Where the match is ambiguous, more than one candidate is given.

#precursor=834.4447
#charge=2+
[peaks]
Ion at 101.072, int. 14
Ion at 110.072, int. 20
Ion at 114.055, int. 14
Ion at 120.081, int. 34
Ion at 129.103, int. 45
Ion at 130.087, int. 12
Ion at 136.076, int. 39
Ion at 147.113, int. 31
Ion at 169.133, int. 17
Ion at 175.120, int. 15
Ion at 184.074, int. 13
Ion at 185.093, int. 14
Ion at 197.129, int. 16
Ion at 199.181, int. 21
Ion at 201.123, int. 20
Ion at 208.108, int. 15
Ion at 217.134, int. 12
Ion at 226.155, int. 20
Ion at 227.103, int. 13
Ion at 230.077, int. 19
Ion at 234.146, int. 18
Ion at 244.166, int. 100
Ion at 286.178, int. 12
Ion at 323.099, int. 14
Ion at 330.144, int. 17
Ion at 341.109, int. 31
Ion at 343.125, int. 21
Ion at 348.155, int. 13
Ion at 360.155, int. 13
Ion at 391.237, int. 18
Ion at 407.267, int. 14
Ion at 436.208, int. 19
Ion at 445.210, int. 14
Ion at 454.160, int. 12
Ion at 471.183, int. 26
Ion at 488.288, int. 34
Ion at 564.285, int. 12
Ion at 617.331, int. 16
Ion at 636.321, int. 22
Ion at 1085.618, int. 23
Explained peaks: y1+ = 147.113, y2+ = 244.166, y3+ = 391.237, y5+ = 617.331, y1-H2O+ = 129.103, y1-NH3+ = 130.087, y2-H2O+ = 226.155, b2-H2O+ = 208.108, a1+ = 101.072, immonium F = 120.081
Peptide call: QPLIGVDINTPEFPK
P(correct): 75%
Alternative assignments: NPESEKTQRRPTPK, probability 10%
Neutral mass: 1666.875 Da

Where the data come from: Sample origin: Neurospora crassa. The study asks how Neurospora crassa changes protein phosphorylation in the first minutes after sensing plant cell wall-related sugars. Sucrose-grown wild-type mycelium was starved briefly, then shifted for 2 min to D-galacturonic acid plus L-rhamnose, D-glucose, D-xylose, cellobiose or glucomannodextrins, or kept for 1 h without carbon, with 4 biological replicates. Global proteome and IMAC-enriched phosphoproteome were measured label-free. The sample: strain: FGSC 2489; genotype: wild type; medium: Vogel's salts, pre-grown on 2% sucrose; treatment: D-galacturonic acid + L-rhamnose; dose: 1 mM each; time: 2 minute. The proteins were cleaved with trypsin. The mass spectrometer was Q Exactive.